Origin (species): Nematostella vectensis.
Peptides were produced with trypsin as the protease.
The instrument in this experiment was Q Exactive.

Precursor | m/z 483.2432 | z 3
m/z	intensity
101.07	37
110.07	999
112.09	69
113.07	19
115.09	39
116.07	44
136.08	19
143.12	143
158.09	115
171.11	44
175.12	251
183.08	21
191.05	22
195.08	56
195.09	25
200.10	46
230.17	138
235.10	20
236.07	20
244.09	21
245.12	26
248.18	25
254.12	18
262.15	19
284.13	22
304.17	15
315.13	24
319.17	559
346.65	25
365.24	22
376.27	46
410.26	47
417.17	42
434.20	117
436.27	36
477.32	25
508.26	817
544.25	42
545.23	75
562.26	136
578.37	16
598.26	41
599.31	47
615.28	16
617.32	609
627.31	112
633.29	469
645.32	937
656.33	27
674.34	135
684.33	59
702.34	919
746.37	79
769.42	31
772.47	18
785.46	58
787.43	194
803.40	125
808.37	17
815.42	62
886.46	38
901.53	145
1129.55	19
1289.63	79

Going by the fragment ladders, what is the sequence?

The neutral mass is 1446.708 Da for the 3+ precursor at m/z 483.2432.

y series read C-terminus first; origin at water plus a proton (19.018):
y1 175.12: +156.10 = R
y2 262.15: +87.03 = S
y3 319.17: +57.02 = G
y4 434.20: +115.03 = D
y5 562.26: +128.06 = Q
y6 633.29: +71.03 = A
y7 746.37: +113.08 = L/I
y8 803.40: +57.03 = G
Taking the last y ion from MH+ leaves 644.32 = a stretch that the mass alone does not identify

Beginning at a proton (1.007), read the b ions from the N-terminus:
b2 508.26: +507.25 = perhaps D + Y, or F + M, or M + M(+15.99), after taking off the terminal +229.16 (order unknown)
b3 645.32: +137.06 = H
b4 702.34: +57.02 = G
b5 815.42: +113.08 = L/I
b6 886.46: +71.04 = A
b8 1129.55: +243.09 = perhaps D + Q, or E + N, or G + W (order unknown)
MH+ minus water minus the last b ion: 300.15 = a stretch that the mass alone does not identify

Combined: {507.25}HGLAQDGSR. These steps give only the mass of each gap. Mass does not tell L from I, so L stands for either.

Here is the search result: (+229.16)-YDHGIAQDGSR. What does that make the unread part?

Gap 507.25 -> (+229.16)-YD (507.253)
Whole peptide: calculated 1446.705 Da, measured 1446.708.

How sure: 99%
Annotated peaks: immonium Q (101.07) | immonium H (110.07) | immonium R-NH3 (112.09) | immonium Y (136.08) | int. GI-CO (143.12) | y1-NH3 (158.09) | int. GI (171.11) | y1 (175.12) | int. HG (195.09) | int. AQ (200.10) | whole tag (230.17) | int. QD (244.09) | y2-NH3 (245.12) | y2 (262.15) | int. AQD (315.13) | y3 (319.17) | a1 (365.24) | y4-NH3 (417.17) | y4 (434.20) | b2 (508.26) | y5-H2O (544.25) | y5-NH3 (545.23) | y5 (562.26) | y6-H2O (615.28) | a3 (617.32) | b3-H2O (627.31) | y6 (633.29) | b3 (645.32) | a4 (674.34) | b4-H2O (684.33) | b4 (702.34) | y7 (746.37) | a5 (787.43) | y8 (803.40) | b5 (815.42) | b6 (886.46) | b8 (1129.55)